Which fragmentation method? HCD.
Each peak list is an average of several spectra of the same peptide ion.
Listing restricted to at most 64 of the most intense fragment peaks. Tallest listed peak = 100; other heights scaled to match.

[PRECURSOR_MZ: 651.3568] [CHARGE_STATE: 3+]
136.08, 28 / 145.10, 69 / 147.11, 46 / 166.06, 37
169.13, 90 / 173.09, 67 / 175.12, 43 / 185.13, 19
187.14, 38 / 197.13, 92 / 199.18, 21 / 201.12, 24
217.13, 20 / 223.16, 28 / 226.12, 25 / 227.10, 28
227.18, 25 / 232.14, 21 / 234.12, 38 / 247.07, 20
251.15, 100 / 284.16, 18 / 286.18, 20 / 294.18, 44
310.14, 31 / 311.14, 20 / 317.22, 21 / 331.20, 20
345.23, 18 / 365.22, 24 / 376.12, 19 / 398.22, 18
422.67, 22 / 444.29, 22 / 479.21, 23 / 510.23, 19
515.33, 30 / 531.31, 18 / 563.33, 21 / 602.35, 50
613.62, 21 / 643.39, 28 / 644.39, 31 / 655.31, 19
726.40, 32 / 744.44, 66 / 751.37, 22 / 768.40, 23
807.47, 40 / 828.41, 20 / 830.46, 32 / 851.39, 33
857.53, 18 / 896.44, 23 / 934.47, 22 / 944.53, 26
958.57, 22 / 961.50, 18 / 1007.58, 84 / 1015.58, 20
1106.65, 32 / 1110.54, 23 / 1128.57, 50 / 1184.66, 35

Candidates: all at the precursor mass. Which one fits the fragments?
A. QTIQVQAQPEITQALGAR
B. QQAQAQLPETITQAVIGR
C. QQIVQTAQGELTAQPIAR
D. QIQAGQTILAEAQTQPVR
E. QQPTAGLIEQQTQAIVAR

Answer: B, QQAQAQLPETITQAVIGR. Count the b and y ions that match: 1 for A, 12 for B, 1 for C, 1 for D and 2 for E.

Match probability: 99%
Peak labels: {"y1": 175.12, "y2": 232.14, "y3": 345.23, "y4": 444.29, "y5": 515.33, "y6": 643.39, "y7": 744.44, "y8": 857.53, "y9": 958.57, "y11": 1184.66, "b6": 655.31, "b7": 768.40, "b3-NH3": 311.14, "b5-NH3": 510.23, "b7-NH3": 751.37}